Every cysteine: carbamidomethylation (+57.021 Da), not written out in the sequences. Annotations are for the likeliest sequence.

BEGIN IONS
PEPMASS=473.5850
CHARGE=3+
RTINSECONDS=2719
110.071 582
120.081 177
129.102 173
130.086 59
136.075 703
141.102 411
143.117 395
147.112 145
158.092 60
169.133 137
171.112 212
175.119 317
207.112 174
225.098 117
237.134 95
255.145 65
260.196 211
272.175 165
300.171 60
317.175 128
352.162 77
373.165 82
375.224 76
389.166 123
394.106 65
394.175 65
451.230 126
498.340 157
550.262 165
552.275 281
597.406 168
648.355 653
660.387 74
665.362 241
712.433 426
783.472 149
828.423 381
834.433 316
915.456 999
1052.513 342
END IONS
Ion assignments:
  915.46 y7
  136.08 immonium Y
  110.07 immonium H
  143.12 a2
  828.42 y6
  1052.51 y8
  175.12 y1
  552.28 y4
  665.36 y5
  171.11 b2
  120.08 immonium F
  451.23 y3
  225.10 int(HS)
  237.13 int(VH)
  158.09 y1-NH3
Peptide matches:
- VAPVHSYLTFER, probability 99%
PTMs: none; Theoretical neutral mass: 1417.7354 Da; Precursor mass error: -1.6 ppm; Intensity explained: 54%; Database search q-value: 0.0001; Taxon: Schistosoma mansoni; Order not fixed by the main ion series: V1-A2, P3-V4, F10-E11
Likely interfering peptide: YADVILPR, charge 2, m/z 473.77; its peaks: y4 498.34, y5 597.41, y6 712.43, y7 783.47

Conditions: Sample source (organism): Schistosoma mansoni. Recorded for this sample: material: esophageal fragment of adult worm; time: adult, 45 days after mouse infection. Peptides were produced with trypsin as the protease. Instrument | Q Exactive HF.